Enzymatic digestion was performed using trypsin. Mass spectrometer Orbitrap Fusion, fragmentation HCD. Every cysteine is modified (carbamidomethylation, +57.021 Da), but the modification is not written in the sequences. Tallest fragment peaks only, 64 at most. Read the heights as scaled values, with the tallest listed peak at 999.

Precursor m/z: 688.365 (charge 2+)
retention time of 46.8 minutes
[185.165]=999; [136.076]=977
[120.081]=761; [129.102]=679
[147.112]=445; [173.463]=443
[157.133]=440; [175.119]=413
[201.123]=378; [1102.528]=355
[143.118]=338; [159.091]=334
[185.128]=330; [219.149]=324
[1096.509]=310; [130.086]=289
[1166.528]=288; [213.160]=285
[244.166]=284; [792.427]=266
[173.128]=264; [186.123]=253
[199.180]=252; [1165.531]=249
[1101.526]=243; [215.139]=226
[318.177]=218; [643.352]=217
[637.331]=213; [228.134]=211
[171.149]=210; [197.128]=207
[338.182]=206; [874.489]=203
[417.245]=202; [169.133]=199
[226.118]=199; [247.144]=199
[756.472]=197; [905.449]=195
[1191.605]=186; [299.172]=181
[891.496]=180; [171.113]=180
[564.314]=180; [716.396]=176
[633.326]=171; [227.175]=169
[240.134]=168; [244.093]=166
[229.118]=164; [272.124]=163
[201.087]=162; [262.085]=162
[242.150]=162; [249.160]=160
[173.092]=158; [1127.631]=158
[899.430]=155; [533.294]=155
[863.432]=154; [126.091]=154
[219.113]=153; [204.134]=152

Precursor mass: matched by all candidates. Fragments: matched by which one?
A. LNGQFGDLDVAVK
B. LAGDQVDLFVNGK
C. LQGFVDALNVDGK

It is B, LAGDQVDLFVNGK.

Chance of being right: 99%
Peak annotations:
120.081  immonium F
129.102  y1-H2O
130.086  y1-NH3
147.112  y1
157.133  a2
185.128  b2
186.123  y2-H2O
204.134  y2
242.150  b3
244.093  int AGD
318.177  y3
417.245  y4
564.314  y5
792.427  y7
891.496  y8
1191.605  y11